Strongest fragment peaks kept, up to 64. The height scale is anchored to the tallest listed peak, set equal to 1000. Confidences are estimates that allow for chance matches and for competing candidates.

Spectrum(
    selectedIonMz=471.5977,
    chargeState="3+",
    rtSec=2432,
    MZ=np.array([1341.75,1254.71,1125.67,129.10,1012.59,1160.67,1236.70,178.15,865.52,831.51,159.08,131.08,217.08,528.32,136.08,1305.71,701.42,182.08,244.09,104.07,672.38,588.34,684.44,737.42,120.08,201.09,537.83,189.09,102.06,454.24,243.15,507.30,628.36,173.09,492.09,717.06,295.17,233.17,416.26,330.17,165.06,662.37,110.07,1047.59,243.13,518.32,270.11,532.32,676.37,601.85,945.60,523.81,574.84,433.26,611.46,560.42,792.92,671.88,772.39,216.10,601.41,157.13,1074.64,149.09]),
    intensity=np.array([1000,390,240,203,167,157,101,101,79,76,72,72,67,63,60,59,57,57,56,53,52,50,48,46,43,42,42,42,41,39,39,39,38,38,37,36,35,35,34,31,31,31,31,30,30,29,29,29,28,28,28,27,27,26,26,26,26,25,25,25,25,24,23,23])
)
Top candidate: ASELFKDKKALY
Match probability: 99%
Competing matches: none
Cleavages seen: 9 of 11
Protein: Unconventional myosin-Ib (MYO1B, O43795)
Location: 944-955
Neutral mass: 1411.771 Da
Marked peaks: imm E (102.06), imm F (120.08), a2 (131.08), imm Y (136.08), b2 (159.08), y1 (182.08), internal-SE-CO (189.09), internal-SE (217.08), internal-EL (243.13), b3-H2O (270.11), y2 (295.17), internal-SEL (330.17), y7++ (433.26), y11-H2O++ (662.37), b6 (676.37), y6 (737.42), y7 (865.52), y8 (1012.59), b9 (1047.59), y9 (1125.67), y10-H2O (1236.70), y10 (1254.71), y11 (1341.75)

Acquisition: Origin (species): Homo sapiens. A protease was not used on the sample before the peptides were measured. Data were collected on Orbitrap Fusion Lumos.